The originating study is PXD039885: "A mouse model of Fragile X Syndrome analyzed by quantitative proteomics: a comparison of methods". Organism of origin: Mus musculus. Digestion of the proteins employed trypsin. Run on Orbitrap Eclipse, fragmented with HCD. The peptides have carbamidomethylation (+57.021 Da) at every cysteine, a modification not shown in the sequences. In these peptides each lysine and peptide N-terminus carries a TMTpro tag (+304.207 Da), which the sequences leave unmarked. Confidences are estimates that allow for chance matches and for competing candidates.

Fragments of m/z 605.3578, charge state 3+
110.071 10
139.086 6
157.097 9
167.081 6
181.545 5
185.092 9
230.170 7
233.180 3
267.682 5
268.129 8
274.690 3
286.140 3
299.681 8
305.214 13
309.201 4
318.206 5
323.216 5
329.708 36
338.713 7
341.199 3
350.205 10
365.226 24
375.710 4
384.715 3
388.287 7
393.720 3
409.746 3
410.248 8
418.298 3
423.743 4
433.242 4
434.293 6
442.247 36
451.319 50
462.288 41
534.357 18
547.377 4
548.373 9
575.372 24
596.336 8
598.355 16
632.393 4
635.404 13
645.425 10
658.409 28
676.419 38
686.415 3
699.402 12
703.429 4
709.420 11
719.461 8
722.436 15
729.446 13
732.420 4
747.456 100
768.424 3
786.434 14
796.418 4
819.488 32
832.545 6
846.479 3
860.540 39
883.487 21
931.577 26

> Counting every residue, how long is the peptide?
Residue count: 11.

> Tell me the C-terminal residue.
That is lysine (K).

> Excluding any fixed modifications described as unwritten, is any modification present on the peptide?
Yes, namely oxidation on M10.

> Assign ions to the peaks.
int(PS-CO) 157.097, int(PS-H2O) 167.081, int(PS) 185.092, y2-CH4SO(2+) 267.682, int(PST-H2O) 268.129, int(PST) 286.140, y2(2+) 299.681, intact tag 305.214, y3-CH4SO(2+) 318.206, y3-H2O(2+) 341.199, y3(2+) 350.205, y4-H2O(2+) 384.715, y4(2+) 393.720, y5-CH4SO(2+) 410.248, y5-H2O(2+) 433.242, y1-NH3 434.293, y5(2+) 442.247, y1 451.319, y2-CH4SO 534.357, y2 598.355, y3-CH4SO 635.404, y3 699.402, a4 719.461, y4-CH4SO 722.436, b4-H2O 729.446, b4 747.456, y4-H2O 768.424, y4 786.434, y5-CH4SO 819.488, a5 832.545, b5 860.540, y5 883.487, b6 931.577

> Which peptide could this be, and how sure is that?
  EIVTLAPSTM(ox)K 98%

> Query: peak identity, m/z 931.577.
The peak at m/z 931.577 is the ion b6, which here means the first 6 residues (EIVTLA), charge 1+.